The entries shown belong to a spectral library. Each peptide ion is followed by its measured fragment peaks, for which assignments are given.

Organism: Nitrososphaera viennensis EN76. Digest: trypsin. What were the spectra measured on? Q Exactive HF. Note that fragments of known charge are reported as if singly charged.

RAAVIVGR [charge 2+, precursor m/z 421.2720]
60.045;0.023,60.056;0.040,70.066;0.099,71.086;0.117,72.081;0.051 imm. V,84.081;0.038
85.102;0.051,86.097;0.540 imm. L/I,102.055;0.015,105.066;0.021,112.087;0.081 imm. R-NH3,129.102;0.037
149.023;0.063,151.028;0.023,157.108;0.021 y1-H2O,158.092;0.026 y1-NH3,158.964;0.078,175.119;0.120 y1
199.180;0.272,210.337;0.030,214.628;0.015,214.640;0.299,215.114;0.030 y2-NH3,216.098;0.017
227.175;0.095,254.161;0.036,257.113;0.024,272.171;0.078,285.107;0.036,307.868;0.091
309.864;0.044,325.837;0.040,325.881;0.131,343.850;0.018,343.922;0.016,344.901;0.032
389.707;0.023,402.818;0.045,402.853;0.060,403.850;0.202,411.245;0.044,428.272;0.061
457.287;0.037,458.235;0.018,511.335;0.030 b5,526.272;0.035,543.295;0.015,554.304;0.017
556.359;0.017,572.315;0.035,596.328;0.014,597.309;0.219,610.402;0.023 b6,614.337;0.199
614.393;0.017 y6,627.315;0.015,684.403;0.030,685.433;0.047 y7,710.394;0.098,727.421;0.217
782.487;0.017,824.509;0.144,841.533;1.000 precursor,842.404;0.046
Probability: 99%

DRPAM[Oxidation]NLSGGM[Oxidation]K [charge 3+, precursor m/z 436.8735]
98.985;0.394,101.072;0.034,110.072;0.031,129.102;0.228 y1-H2O,130.087;0.046 y1-NH3,145.061;0.037 internal SG
147.113;0.114 y1,183.113;0.050 internal LS-H2O,200.140;0.047,201.124;0.057 internal LS,202.082;0.075 internal SGG,210.475;0.041
210.487;0.030,210.950;0.151,212.947;0.120,229.119;0.044,230.150;0.052 y2-CH4SO,234.145;0.030
240.098;0.029,248.116;0.029 y5++,248.138;0.054,255.109;0.156 b2-NH3,257.125;0.038,262.086;0.046 internal M[Oxidation]N
262.135;0.049,272.135;0.163 b2,287.172;0.044 y3-CH4SO,316.132;0.042 internal PAM[Oxidation],319.157;0.123,324.164;0.039
325.198;0.032 internal RPA,333.158;0.032 y3-H2O,344.194;0.300 y4-CH4SO,349.118;0.052 internal SGGM[Oxidation],351.175;0.031,404.201;0.045
407.698;0.036 b7++,408.191;0.368 y4,412.231;0.058 a4,413.214;0.037,429.211;0.037,430.176;0.036 internal PAM[Oxidation]N
431.225;0.984 y5-CH4SO,440.226;0.530 b4,495.224;0.838 y5,495.264;0.059,523.263;0.044 b5-CH4SO,544.309;0.046 y6-CH4SO
583.322;0.041,587.261;0.572 b5,609.310;0.048,637.306;0.208 b6-CH4SO,647.320;0.108,656.282;0.087
658.353;0.060 y7-CH4SO,673.309;0.129 a6,701.304;1.000 b6,705.369;0.181,722.345;0.041 y7,750.390;0.059 b7-CH4SO
762.346;0.078,769.366;0.082,792.401;0.076,820.394;0.070
Probability: 99%

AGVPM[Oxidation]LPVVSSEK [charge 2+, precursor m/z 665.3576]
129.102;0.025 y1-H2O,136.076;0.012,147.113;0.031 y1,153.102;0.026,181.097;0.052,183.113;0.018
217.100;0.011 internal PM[Oxidation]-CO,228.134;0.033 b3,245.095;0.215 internal PM[Oxidation],294.181;0.026,330.185;0.012,358.179;0.136 internal PM[Oxidation]L
363.186;0.016 y3,450.219;0.057 y4,549.287;0.036 y5,554.300;0.022 internal PM[Oxidation]LPV,653.369;0.028 internal PM[Oxidation]LPVV,727.397;0.010 y7-H2O
745.408;0.355 y7,858.492;0.202 y8,941.531;0.030 y9-CH4SO,1005.527;0.065 y9,1038.582;0.225 y10-CH4SO,1084.570;0.017 y10-H2O
1102.581;1.000 y10
Probability: 99%

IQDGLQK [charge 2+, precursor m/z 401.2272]
69.070;0.044,69.988;0.013,70.066;0.109,72.081;0.066,74.061;0.033,78.220;0.014
84.045;0.048 imm. Q-NH3,84.081;0.075 imm. K-NH3,86.097;1.000 imm. L/I,87.056;0.016,91.055;0.015,98.985;0.015
101.071;0.046 imm. Q,102.055;0.019,110.071;0.033,114.092;0.015,123.021;0.028,129.102;0.128 y1-H2O
130.086;0.037 y1-NH3,131.118;0.070,135.003;0.017,136.076;0.073,141.102;0.024,147.113;0.052 y1
151.227;0.014,158.964;0.063,169.097;0.014,173.128;0.019,175.118;0.058,179.083;0.033
186.124;0.019,187.144;0.080,197.128;0.018,210.990;0.038,213.202;0.014,218.151;0.016
225.123;0.033 b2-NH3,235.145;0.027,240.134;0.031,242.150;0.036 b2,246.156;0.020,257.161;0.024 y2-H2O
258.145;0.066 y2-NH3,275.172;0.031 y2,286.139;0.021 internal DGL,304.897;0.018,305.892;0.051,305.947;0.033
307.890;0.035,322.882;0.028,331.132;0.016,334.153;0.042,335.679;0.032 y6-H2O++,397.170;0.014 b4-NH3
414.197;0.023 b4,418.994;0.760,445.277;0.065 y4,560.303;0.170 y5,589.330;0.075,670.352;0.023 y6-H2O
671.334;0.132 y6-NH3,688.362;0.086 y6,762.469;0.016,779.438;0.045
Probability: 99%

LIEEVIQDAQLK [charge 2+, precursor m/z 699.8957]
101.071;0.140 imm. Q,120.081;0.141,128.107;0.171,129.066;0.062,129.102;0.086 y1-H2O,130.086;0.089 y1-NH3
136.076;0.057,146.061;0.049,147.112;0.089 y1,158.964;0.157,169.060;0.050,173.128;0.356
174.055;0.103,175.119;0.061,186.087;0.142,199.180;0.902 a2,201.124;0.210,227.175;0.383 b2
242.150;0.048 internal IQ,243.134;0.063 internal IE,259.093;0.152 internal EE,260.197;0.080 y2,287.134;0.094,297.119;0.049
305.182;0.083,338.206;0.068 b3-H2O,356.217;0.075 b3,358.161;0.099 internal EEV,370.244;0.056 y3-H2O,372.177;0.109 internal IEE
388.256;0.062 y3,406.241;0.060,450.820;0.052,459.292;0.161 y4,471.244;0.075 internal IEEV,485.260;0.128 b4
506.481;0.048,530.775;0.058,543.804;0.052,550.788;0.109,556.270;0.059,567.782;0.057
574.319;0.151 y5,575.789;0.048,601.404;0.136,685.353;0.101 y6-NH3,686.309;0.153,702.378;0.235 y6
780.437;0.050,815.460;0.624 y7,914.529;0.263 y8,962.418;0.106,1043.567;0.253 y9,1063.476;0.092
1065.474;0.058,1118.579;1.000,1125.619;0.066,1140.563;0.175,1172.617;0.522 y10,1183.659;0.432
1264.516;0.096,1265.676;0.056,1378.616;0.050,1394.621;0.062
Probability: 99%